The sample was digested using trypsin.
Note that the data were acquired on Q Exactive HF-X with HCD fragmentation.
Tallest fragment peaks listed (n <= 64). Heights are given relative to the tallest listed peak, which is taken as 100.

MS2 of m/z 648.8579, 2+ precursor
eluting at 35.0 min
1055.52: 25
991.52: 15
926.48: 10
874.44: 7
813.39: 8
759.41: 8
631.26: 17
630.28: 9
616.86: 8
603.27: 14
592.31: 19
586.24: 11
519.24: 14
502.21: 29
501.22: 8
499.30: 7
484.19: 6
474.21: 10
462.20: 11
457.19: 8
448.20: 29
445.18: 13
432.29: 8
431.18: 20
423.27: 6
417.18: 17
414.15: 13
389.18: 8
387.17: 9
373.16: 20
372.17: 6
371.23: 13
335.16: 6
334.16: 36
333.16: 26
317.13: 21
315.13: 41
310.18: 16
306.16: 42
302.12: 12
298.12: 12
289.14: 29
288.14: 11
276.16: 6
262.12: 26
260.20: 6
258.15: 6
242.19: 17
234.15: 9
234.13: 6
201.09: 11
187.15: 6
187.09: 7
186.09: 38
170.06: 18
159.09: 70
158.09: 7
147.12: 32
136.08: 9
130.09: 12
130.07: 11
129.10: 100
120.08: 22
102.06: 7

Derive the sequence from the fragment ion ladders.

Neutral mass 1295.701 Da (precursor m/z 648.8579, 2+).

The y ions, taken from the C-terminus, build up from water plus a proton (19.018):
y1 147.12: +128.10 = K
y2 310.18: +163.06 = Y
y3 423.27: +113.09 = L/I
y? 813.39: +390.12 = a gap that this step does not resolve
y? 926.48: +113.09 = L/I
y? 1055.52: +129.04 = E
Delta (MH+ - last y): 241.19 = possibly K + L/I (order not shown)

The b ions, taken from the N-terminus, build up from a proton (1.007):
b2 242.19: +241.18 = possibly K + L/I (order not shown)
b3 371.23: +129.04 = E
b? 759.41: +388.18 = a gap that this step does not resolve
b? 874.44: +115.03 = D
The gap from the last b ion to the whole peptide (MH+, less water) is 404.26, which corresponds to a gap that this step does not resolve

b 759.41 plus y 813.39 differs from the neutral mass plus two protons by 275.08 = possibly M(+15.99) + Q (order not shown)

Sequence with mass gaps: <gap 241.18>EL<gap 275.08>DLYK. Any L could be I.

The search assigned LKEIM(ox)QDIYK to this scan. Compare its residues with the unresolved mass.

241.18 Da is LK, whose residues add up to 241.179.
275.08 Da is M(ox)Q, whose residues add up to 275.094.
The peptide's calculated mass is 1295.680 Da.

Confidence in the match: firm, 99%
Assignments: {"y1-H2O+": 129.10, "y1+": 147.12, "y8+": 1055.52, "y9++": 592.31, "b2+": 242.19, "y2+": 310.18, "y8-CH4SO+": 991.52, "b3+": 371.23, "y1-NH3+": 130.09, "y7+": 926.48, "imm(Y)": 136.08, "y6+": 813.39, "prec-CH4SO++": 616.86, "b6+": 759.41, "imm(E)": 102.06, "b7+": 874.44, "y3+": 423.27}